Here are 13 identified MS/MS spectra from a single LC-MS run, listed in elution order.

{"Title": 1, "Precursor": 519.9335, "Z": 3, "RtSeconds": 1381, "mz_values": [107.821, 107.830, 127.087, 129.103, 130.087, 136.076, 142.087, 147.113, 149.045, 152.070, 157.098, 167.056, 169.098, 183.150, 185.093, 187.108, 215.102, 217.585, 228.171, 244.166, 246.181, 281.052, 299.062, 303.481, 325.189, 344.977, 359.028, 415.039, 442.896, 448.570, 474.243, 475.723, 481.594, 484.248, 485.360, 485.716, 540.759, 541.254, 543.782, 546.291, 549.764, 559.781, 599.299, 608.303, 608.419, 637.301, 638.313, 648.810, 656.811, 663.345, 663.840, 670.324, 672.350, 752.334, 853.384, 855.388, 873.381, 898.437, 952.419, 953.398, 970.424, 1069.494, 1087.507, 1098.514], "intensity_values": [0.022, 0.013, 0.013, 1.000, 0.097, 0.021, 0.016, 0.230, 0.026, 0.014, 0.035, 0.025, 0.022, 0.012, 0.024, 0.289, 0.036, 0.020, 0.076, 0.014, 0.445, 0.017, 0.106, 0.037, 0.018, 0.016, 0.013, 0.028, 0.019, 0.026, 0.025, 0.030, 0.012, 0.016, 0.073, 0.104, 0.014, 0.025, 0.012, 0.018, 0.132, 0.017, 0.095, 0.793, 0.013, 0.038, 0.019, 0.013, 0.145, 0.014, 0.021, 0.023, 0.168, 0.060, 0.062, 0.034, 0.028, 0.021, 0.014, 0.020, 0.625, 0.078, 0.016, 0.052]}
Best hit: DVKPTERGEGQDVK
Estimated probability: 0.99
Backbone bonds with an ion: 8 of 13 | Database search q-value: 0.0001
What each peak is: y1 = 147.11 | y2 = 246.18 | y5 = 546.29 | y10++ = 559.78 | y11++ = 608.30 | y12++ = 672.35 | y12+++ = 448.57 | y13+++ = 481.59 | b2 = 215.10 | b11++ = 599.30 | b12++ = 656.81 | y1-H2O = 129.10 | y1-NH3 = 130.09 | y2-H2O = 228.17 | y12-H2O++ = 663.35 | y12-NH3++ = 663.84 | b3-H2O = 325.19 | a2 = 187.11
Likely also present: SPTDYNGQR (2+), giving b2 = 185.09 | y4 = 474.24 | y5 = 637.30 | y6 = 752.33 | y7 = 853.38

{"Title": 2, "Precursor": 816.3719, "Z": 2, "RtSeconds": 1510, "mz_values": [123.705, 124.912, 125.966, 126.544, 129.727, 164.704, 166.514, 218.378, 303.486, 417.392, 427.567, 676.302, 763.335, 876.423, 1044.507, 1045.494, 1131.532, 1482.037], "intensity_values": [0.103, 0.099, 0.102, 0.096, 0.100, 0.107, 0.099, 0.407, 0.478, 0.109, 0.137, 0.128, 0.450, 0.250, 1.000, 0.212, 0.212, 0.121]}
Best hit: SAGGNGGSPAISGNSEGGR
Estimated probability: 0.90
Backbone bonds with an ion: 5 of 18 | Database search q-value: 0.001
What each peak is: y7 = 676.30 | y8 = 763.34 | y9 = 876.42 | y11 = 1044.51 | y12 = 1131.53

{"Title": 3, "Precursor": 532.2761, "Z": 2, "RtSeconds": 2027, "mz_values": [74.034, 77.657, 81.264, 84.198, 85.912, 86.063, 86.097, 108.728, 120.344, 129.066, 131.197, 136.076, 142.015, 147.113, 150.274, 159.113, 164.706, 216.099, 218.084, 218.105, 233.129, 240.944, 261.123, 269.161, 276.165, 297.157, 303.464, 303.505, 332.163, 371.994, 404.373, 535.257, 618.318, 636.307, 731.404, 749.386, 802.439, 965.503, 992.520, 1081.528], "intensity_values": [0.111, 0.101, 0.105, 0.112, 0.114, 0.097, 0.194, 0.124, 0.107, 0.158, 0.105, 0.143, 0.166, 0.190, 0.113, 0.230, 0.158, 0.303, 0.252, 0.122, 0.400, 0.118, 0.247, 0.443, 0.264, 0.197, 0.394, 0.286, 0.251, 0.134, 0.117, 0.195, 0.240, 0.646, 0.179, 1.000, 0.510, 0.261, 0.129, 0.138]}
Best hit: AGSVLTC[+58.0055]QVK
Estimated probability: 0.90
What each peak is: y1 = 147.11 | y4 = 535.26 | y5 = 636.31 | y6 = 749.39 | y9 = 992.52 | b2 = 129.07 | b3 = 216.10 | b4-H2O = 297.16 | imm. L/I = 86.10

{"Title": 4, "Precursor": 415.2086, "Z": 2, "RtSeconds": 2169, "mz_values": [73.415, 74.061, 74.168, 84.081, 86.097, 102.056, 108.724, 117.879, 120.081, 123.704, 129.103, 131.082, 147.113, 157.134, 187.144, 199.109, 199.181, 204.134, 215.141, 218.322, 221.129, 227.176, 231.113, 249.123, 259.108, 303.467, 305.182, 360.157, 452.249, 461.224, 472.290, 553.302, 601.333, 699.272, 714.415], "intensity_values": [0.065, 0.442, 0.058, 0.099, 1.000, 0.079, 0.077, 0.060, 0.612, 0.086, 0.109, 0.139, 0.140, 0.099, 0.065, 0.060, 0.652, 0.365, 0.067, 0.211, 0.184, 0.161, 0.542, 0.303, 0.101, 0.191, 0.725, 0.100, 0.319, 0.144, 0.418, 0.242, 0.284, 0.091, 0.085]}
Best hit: EFTFTGK
Estimated probability: 0.99
Backbone bonds with an ion: 5 of 6 | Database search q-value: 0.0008
What each peak is: y1 = 147.11 | y2 = 204.13 | y3 = 305.18 | y4 = 452.25 | y5 = 553.30 | y1-H2O = 129.10 | b2-H2O = 259.11 | b3-H2O = 360.16 | a1 = 102.06 | a2 = 249.12 | imm. T = 74.06 | imm. K-NH3 = 84.08 | imm. F = 120.08

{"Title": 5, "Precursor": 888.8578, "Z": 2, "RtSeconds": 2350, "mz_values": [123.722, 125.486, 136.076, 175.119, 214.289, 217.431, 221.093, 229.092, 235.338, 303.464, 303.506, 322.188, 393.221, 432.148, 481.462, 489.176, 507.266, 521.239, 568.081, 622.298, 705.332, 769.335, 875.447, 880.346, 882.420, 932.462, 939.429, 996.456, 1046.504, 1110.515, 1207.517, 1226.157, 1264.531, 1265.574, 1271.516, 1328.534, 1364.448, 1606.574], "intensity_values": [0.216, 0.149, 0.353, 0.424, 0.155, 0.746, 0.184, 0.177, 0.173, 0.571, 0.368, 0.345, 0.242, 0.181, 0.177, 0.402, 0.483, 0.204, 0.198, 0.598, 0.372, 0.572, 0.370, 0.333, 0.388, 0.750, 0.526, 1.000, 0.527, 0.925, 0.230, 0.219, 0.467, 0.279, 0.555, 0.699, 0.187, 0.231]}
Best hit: YGNNGC[+58.0055]NGGLM[+15.9949]DNAFR
Estimated probability: 0.90
What each peak is: y1 = 175.12 | y2 = 322.19 | y3 = 393.22 | y4 = 507.27 | y5 = 622.30 | y6 = 769.34 | y7 = 882.42 | y8 = 939.43 | y9 = 996.46 | y10 = 1110.52 | y11 = 1271.52 | y12 = 1328.53 | b2 = 221.09 | y6-CH4SO = 705.33 | y9-CH4SO = 932.46 | y10-CH4SO = 1046.50 | y11-CH4SO = 1207.52 | y12-CH4SO = 1264.53 | b4-NH3 = 432.15 | b5-NH3 = 489.18 | prec-NH3++ = 880.35 | int(NN) = 229.09 | imm. Y = 136.08

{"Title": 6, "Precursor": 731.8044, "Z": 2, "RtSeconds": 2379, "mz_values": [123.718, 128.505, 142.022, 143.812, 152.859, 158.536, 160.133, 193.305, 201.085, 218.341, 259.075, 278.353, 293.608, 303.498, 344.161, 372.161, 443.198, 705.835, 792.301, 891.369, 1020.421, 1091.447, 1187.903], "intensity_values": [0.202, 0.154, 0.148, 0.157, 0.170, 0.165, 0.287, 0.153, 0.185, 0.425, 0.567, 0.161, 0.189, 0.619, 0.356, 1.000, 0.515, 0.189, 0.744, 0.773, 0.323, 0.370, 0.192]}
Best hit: (pyro)-QM(ox)IAEVDEDNDGK
Estimated probability: 0.90
Backbone bonds with an ion: 5 of 12 | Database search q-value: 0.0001
What each peak is: y7 = 792.30 | y8 = 891.37 | y9 = 1020.42 | y10 = 1091.45 | b2 = 259.08 | b3 = 372.16 | b4 = 443.20 | a3 = 344.16 | int(AE) = 201.09

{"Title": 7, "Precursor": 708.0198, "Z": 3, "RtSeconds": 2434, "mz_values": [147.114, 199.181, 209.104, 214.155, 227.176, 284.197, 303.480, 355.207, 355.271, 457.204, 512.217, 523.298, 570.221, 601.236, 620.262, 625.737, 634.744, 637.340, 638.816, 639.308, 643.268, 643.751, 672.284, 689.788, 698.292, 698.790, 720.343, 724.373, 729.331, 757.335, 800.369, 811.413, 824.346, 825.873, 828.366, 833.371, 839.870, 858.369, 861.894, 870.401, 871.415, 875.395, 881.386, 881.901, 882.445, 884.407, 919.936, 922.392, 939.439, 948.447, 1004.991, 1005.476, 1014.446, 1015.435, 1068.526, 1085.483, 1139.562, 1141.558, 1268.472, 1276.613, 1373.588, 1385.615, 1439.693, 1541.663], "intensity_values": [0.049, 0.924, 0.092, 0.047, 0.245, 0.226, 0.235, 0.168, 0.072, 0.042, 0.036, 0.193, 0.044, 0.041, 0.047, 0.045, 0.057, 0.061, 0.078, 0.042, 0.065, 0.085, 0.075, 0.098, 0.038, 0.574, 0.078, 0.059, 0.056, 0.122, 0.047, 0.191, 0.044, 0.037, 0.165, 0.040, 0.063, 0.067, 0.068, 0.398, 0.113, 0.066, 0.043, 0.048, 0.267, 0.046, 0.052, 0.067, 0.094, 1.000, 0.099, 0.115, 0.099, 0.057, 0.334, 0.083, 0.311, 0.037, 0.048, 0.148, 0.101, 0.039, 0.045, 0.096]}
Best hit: IIGVGQDYHAWASSNPAHAK
Estimated probability: 0.99
Backbone bonds with an ion: 15 of 19 | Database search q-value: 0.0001
What each peak is: y1 = 147.11 | y3 = 355.21 | y5 = 523.30 | y6 = 637.34 | y7 = 724.37 | y8 = 811.41 | y9 = 882.45 | y10 = 1068.53 | y11 = 1139.56 | y12 = 1276.61 | y12++ = 638.82 | y13 = 1439.69 | y13++ = 720.34 | y16++ = 870.40 | y17++ = 919.94 | y18++ = 948.45 | y19++ = 1004.99 | b2 = 227.18 | b3 = 284.20 | b15++ = 800.37 | y15-NH3++ = 833.37 | y16-NH3++ = 861.89 | y18-H2O++ = 939.44 | a2 = 199.18 | int(HA) = 209.10

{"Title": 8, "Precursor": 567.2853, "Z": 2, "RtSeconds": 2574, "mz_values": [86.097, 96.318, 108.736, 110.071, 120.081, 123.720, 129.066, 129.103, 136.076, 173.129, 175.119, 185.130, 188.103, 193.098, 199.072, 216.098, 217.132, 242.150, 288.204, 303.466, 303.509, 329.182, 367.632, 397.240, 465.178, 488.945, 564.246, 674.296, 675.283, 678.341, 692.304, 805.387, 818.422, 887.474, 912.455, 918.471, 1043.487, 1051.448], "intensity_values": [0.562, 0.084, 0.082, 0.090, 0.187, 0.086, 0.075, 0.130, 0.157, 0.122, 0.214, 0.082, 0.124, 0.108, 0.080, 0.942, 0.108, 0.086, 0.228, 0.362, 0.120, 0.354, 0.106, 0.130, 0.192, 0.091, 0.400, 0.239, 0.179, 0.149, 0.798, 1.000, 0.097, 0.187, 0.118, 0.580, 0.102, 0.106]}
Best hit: TNLLQVC[+58.0055]ER
Estimated probability: 0.90
What each peak is: y1 = 175.12 | y3 = 465.18 | y4 = 564.25 | y5 = 692.30 | y6 = 805.39 | y7 = 918.47 | b2 = 216.10 | b3 = 329.18 | y5-H2O = 674.30 | y5-NH3 = 675.28 | b2-NH3 = 199.07 | a2 = 188.10 | int(LQ) = 242.15 | imm. L/I = 86.10

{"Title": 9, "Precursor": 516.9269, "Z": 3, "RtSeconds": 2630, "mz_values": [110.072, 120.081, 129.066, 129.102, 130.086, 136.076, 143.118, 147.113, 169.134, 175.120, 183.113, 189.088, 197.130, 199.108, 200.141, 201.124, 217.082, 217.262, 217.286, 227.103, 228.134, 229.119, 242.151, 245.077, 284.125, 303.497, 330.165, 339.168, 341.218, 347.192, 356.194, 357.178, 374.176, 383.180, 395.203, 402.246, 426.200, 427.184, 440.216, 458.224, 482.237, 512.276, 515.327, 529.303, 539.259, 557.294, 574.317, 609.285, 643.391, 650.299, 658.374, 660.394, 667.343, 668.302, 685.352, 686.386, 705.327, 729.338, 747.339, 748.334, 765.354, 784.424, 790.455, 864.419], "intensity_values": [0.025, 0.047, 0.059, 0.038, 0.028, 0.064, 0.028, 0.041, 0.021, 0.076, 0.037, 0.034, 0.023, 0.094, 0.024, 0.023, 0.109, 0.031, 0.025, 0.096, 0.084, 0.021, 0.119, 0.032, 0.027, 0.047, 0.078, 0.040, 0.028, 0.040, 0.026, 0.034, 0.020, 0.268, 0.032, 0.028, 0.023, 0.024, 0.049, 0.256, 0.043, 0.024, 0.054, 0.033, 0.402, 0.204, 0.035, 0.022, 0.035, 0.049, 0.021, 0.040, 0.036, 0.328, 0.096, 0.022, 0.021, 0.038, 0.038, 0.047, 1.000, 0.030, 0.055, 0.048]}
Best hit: TDLQVQVPEGSYGR
Estimated probability: 0.99
Backbone bonds with an ion: 11 of 13 | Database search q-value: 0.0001
What each peak is: y1 = 175.12 | y3 = 395.20 | y4 = 482.24 | y5 = 539.26 | y6 = 668.30 | y7 = 765.35 | y7++ = 383.18 | y8 = 864.42 | b2 = 217.08 | b3 = 330.17 | b4 = 458.22 | b5 = 557.29 | b6 = 685.35 | b7 = 784.42 | y6-H2O = 650.30 | y7-H2O = 747.34 | y7-NH3 = 748.33 | y7-H2O++ = 374.18 | b4-H2O = 440.22 | b6-H2O = 667.34 | a2 = 189.09 | int(VP-CO) = 169.13 | int(VP) = 197.13 | int(PE-CO) = 199.11 | int(QV-CO) = 200.14 | int(DL-CO) = 201.12 | int(PE) = 227.10 | int(QV) = 228.13 | int(DL) = 229.12 | int(LQ) = 242.15 | int(PEG) = 284.13 | int(LQV) = 341.22 | int(QVQ) = 356.19 | int(DLQ) = 357.18 | imm. Y = 136.08

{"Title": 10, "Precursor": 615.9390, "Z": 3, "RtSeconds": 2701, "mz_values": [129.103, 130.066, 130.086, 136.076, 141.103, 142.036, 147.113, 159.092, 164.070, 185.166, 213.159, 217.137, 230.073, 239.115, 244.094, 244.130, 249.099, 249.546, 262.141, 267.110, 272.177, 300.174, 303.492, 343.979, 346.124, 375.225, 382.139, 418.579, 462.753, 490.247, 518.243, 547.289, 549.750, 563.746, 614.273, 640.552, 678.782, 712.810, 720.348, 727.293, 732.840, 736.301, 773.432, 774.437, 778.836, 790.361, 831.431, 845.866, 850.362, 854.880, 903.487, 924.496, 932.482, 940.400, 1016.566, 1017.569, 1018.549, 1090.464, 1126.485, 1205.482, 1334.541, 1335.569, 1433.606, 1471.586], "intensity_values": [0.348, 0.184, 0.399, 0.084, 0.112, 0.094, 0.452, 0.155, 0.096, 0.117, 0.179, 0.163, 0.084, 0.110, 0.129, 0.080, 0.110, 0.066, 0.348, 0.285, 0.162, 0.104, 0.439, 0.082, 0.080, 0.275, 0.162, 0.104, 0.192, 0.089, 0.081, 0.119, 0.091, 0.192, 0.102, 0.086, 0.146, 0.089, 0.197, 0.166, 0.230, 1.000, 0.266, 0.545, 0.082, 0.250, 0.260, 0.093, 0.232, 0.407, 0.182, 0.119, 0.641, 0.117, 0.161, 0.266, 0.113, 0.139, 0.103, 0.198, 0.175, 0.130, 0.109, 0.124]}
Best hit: HEDDRTWWTEDLDK
Estimated probability: 0.99
Backbone bonds with an ion: 10 of 13 | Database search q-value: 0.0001
What each peak is: y1 = 147.11 | y2 = 262.14 | y3 = 375.23 | y4 = 490.25 | y6 = 720.35 | y11++ = 732.84 | y12++ = 790.36 | y13++ = 854.88 | b2 = 267.11 | b3 = 382.14 | b7 = 940.40 | b8 = 1126.49 | b8++ = 563.75 | b9++ = 614.27 | b10++ = 678.78 | b11 = 1471.59 | b11++ = 736.30 | b13++ = 850.36 | y1-H2O = 129.10 | y1-NH3 = 130.09 | y2-H2O = 244.13 | y13-H2O++ = 845.87 | b2-H2O = 249.10 | b11-H2O++ = 727.29 | a2 = 239.12 | int(TED) = 346.12 | imm. W = 159.09

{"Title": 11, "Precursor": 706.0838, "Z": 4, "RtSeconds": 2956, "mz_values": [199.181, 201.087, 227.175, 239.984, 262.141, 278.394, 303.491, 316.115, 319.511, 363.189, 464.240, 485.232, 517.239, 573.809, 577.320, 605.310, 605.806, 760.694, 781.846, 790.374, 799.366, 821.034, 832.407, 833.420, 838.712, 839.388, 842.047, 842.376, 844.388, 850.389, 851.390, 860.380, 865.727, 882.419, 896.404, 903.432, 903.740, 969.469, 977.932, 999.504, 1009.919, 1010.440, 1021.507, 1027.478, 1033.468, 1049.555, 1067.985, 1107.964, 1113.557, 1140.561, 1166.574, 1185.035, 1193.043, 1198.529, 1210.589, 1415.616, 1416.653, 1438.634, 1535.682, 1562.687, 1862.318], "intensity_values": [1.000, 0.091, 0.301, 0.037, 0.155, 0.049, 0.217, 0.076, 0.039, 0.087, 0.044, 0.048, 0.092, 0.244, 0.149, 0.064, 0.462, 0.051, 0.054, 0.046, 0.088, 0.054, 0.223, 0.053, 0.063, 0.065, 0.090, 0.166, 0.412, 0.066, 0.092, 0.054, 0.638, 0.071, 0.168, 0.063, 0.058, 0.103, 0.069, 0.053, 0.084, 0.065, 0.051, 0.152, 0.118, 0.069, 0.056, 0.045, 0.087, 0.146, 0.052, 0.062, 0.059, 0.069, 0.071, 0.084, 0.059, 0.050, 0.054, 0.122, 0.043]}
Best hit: LIAEDVQDRNVLC[+58.0055]NFHGM[+15.9949]DLTTDK
Estimated probability: 0.90
What each peak is: y2 = 262.14 | y3 = 363.19 | y4 = 464.24 | y5 = 577.32 | y7 = 839.39 | y8 = 896.40 | y9 = 1033.47 | y9++ = 517.24 | y16++ = 969.47 | y19+++ = 760.69 | y21+++ = 842.05 | y22+++ = 865.73 | y23+++ = 903.43 | b2 = 227.18 | y8-CH4SO = 832.41 | a2 = 199.18 | int(AE) = 201.09 | int(AED) = 316.12 | y21+++ iso1 = 842.38

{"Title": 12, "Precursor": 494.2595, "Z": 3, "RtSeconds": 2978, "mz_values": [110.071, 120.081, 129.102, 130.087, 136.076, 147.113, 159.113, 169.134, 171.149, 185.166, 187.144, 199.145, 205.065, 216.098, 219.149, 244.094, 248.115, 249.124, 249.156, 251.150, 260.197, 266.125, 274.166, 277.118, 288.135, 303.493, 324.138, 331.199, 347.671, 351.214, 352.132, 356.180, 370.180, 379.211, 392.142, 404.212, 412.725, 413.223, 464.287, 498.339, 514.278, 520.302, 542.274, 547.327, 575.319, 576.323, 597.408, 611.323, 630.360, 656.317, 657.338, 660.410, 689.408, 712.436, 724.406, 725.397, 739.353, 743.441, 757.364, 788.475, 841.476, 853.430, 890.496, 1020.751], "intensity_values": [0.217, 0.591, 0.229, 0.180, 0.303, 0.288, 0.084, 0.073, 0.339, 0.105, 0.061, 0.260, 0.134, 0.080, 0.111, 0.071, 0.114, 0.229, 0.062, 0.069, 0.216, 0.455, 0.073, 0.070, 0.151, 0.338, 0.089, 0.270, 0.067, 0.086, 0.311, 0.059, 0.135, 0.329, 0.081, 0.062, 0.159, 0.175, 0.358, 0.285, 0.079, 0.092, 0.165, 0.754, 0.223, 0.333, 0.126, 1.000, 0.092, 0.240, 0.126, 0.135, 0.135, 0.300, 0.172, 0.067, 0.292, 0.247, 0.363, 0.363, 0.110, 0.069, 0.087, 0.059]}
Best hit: GAHIYNTLM(ox)GFIK
Estimated probability: 0.99
Backbone bonds with an ion: 9 of 12 | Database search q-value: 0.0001
What each peak is: y1 = 147.11 | y2 = 260.20 | y4 = 464.29 | y5 = 611.32 | y6 = 724.41 | b3 = 266.13 | b4 = 379.21 | b5 = 542.27 | b6 = 656.32 | b7 = 757.36 | y1-H2O = 129.10 | y1-NH3 = 130.09 | y5-CH4SO = 547.33 | y6-CH4SO = 660.41 | b3-H2O = 248.12 | b7-H2O = 739.35 | b7-H2O++ = 370.18 | b8-NH3 = 853.43 | a4 = 351.21 | a5 = 514.28 | int(M(ox)G) = 205.07 | int(NT) = 216.10 | int(HI) = 251.15 | int(M(ox)GF) = 352.13 | imm. H = 110.07 | imm. F = 120.08 | imm. Y = 136.08

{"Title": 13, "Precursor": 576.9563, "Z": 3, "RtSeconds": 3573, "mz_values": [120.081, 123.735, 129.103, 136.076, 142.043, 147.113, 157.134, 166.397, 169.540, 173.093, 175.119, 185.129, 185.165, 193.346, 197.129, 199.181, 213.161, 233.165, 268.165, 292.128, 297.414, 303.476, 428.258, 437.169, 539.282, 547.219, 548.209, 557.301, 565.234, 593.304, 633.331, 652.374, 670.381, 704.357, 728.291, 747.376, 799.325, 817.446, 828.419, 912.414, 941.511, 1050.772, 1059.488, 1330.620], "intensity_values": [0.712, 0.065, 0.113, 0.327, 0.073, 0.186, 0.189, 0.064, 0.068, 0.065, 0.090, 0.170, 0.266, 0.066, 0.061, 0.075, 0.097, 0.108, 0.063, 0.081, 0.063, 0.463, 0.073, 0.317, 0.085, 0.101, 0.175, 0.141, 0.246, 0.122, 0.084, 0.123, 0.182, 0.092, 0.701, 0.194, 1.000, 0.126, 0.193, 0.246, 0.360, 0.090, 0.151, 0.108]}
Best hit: LALTAAEFLAYQC[+58.0055]EK
Estimated probability: 0.90
What each peak is: y1 = 147.11 | y3 = 437.17 | y4 = 565.23 | y5 = 728.29 | y6 = 799.33 | y7 = 912.41 | y8 = 1059.49 | y11 = 1330.62 | b2 = 185.13 | b7 = 670.38 | b8 = 817.45 | y1-H2O = 129.10 | y4-H2O = 547.22 | y4-NH3 = 548.21 | b7-H2O = 652.37 | a2 = 157.13 | int(TA) = 173.09 | int(YQ) = 292.13 | imm. F = 120.08 | imm. Y = 136.08

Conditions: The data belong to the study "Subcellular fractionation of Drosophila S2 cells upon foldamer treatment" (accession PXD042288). The sample was prepared from Drosophila melanogaster. Recorded for this sample: material: cultured cells; medium: Schneider's Drosophila medium; time: 48 h. Digestion: trypsin. For these measurements the instrument was Q Exactive HF and fragmentation was done by HCD.